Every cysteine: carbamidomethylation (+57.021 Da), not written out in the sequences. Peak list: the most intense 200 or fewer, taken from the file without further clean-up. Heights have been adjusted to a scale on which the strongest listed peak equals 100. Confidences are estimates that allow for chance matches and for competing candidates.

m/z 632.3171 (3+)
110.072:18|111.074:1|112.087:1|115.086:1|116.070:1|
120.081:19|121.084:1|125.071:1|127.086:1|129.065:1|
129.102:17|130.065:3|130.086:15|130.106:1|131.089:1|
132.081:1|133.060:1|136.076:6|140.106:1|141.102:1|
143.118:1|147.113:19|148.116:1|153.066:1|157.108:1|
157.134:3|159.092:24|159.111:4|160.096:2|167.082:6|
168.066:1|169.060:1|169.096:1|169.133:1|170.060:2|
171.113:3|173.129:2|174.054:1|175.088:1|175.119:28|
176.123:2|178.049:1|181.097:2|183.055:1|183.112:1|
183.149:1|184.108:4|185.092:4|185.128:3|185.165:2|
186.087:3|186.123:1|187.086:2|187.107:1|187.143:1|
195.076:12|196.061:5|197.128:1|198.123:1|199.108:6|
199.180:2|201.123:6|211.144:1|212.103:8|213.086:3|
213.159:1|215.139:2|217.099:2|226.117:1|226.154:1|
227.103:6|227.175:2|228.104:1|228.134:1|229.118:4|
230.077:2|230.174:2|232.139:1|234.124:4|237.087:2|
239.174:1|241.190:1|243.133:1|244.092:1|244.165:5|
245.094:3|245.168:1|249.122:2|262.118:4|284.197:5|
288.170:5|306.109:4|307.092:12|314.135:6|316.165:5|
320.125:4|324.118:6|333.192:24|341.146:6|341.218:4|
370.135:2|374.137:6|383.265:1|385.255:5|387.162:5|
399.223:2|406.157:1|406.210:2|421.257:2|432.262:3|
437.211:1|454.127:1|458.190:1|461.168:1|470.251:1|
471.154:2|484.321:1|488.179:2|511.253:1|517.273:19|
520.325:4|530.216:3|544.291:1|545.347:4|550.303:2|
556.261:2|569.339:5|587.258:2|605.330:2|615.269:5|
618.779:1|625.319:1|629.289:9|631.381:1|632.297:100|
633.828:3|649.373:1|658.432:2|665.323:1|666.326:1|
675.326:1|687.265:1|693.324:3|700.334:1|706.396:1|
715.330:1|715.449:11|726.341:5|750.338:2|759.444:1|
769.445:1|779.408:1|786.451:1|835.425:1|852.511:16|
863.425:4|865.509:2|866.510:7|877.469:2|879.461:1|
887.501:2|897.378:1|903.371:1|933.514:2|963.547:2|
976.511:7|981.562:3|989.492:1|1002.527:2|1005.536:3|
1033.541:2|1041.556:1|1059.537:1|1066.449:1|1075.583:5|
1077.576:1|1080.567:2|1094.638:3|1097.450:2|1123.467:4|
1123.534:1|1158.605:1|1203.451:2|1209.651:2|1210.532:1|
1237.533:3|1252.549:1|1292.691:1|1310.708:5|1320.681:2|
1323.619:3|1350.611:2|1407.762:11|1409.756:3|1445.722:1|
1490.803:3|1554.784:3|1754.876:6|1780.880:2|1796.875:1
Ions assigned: H immonium (110.072) | H immonium isotope (111.074) | y1-H2O (129.102) | y1-NH3 (130.086) | y1-H2O isotope (130.106) | y1-NH3 isotope (131.089) | y1 (147.113) | y1 isotope (148.116) | W immonium (159.092) | W immonium isotope (160.096) | a2 (184.108) | b2-NH3 (195.076) | b2 (212.103) | GIL internal (284.197) | PTD internal (314.135) | y2-NH3 (316.165) | b3-NH3 (324.118) | y2 (333.192) | b3 (341.146) | PEM(ox) internal (374.137) | GILV internal (383.265) | HGIL internal (421.257) | y3 (432.262) | IEHG internal (437.211) | M(ox)PTD internal (461.168) | b4-NH3 (471.154) | b4 (488.179) | y4 (545.347) | PTDIE internal (556.261) | y10²⁺ (605.330) | y5 (658.432) | PEM(ox)PTD internal (687.265) | PTDIEH internal (693.324) | y6 (715.449) | y7 (852.511) | b8-NH3 (897.378) | y8-H2O (963.547) | y8 (981.562) | y9 (1094.638) | y10 (1209.651) | b11 (1237.533) | y11-H2O (1292.691) | y11 (1310.708) | b12 (1350.611) | y12 (1407.762) | y13-CH4SO (1490.803) | y13 (1554.784) | y15 (1780.880)
Proposed sequence: NPEM(ox)PTDIEHGILVWK 0.99
Mods: oxidation on M4; Chemical formula: C85H131N21O26S; Theoretical neutral mass: 1893.9295 Da; Error: -0.0 ppm; Matched intensity: 36%; Backbone bonds with an ion: 15 of 15; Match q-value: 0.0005; Neutral mass: 1893.929 Da; Order taken from the database: none

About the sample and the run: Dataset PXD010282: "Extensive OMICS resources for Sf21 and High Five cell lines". Species listed for the study: Spodoptera frugiperda and Trichoplusia ni. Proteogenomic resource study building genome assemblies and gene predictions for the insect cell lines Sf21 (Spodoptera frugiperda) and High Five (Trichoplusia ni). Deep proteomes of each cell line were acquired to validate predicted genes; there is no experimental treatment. Experimental condition: strain: Sf21; material: cells; extract: tryptic peptides, high pH reversed-phase prefractionated; method: MaxQuant Andromeda peak list, HCD FTMS. The proteins were cleaved with trypsin. Fragments with a clear isotope pattern were recalculated as singly charged ions.